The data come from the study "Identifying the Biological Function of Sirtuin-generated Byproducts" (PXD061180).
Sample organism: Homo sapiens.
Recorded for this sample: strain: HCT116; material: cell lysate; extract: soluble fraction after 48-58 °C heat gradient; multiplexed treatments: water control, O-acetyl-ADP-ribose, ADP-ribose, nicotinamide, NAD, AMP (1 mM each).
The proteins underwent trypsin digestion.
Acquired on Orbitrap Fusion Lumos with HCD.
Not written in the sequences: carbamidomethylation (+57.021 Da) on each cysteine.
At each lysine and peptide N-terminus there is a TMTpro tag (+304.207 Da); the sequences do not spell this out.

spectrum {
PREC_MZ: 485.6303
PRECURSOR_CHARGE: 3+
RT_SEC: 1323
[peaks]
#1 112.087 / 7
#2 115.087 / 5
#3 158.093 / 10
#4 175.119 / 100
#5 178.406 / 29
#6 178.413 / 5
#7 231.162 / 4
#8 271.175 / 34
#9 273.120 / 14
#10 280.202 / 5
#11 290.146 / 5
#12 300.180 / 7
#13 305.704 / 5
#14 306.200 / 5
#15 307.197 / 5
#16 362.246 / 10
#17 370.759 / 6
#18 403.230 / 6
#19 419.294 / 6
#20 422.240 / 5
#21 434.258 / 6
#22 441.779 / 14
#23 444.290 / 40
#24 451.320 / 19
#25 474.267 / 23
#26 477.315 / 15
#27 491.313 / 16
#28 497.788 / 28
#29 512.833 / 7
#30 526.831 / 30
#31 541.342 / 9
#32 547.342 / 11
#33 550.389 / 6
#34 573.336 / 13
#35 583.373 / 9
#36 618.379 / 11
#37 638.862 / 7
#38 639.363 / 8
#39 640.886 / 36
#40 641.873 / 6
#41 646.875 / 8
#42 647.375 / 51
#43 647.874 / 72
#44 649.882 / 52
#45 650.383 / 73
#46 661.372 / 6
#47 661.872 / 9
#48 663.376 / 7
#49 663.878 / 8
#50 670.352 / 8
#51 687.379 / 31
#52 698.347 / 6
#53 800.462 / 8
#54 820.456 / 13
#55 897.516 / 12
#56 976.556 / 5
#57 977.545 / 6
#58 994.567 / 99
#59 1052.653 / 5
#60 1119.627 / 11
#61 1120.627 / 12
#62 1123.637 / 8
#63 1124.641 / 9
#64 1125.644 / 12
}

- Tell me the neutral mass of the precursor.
  1453.869 Da, from (m/z − 1.00728) × 3.

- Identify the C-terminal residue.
  Arginine [R].

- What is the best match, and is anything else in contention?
  * RPPINVAIDR: 99%

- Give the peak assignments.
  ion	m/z
y1+	175.119
y9+	994.567
b9++	640.886
b2-NH3++	271.175
y6+	687.379
b7++	526.831
y9++	497.788
y4+	474.267
b6++	491.313
y2-NH3+	273.120
b5++	441.779
y5+	573.336
y8+	897.516
y1-NH3+	158.093
b8++	583.373
b2-NH3+	541.342
y7+	800.462
y6-NH3+	670.352
immonium R-NH3	112.087
y3+	403.230
y9-NH3+	977.545
y2+	290.146
b7+	1052.653
int. PPIN	422.240
y9-H2O+	976.556
b1++	231.162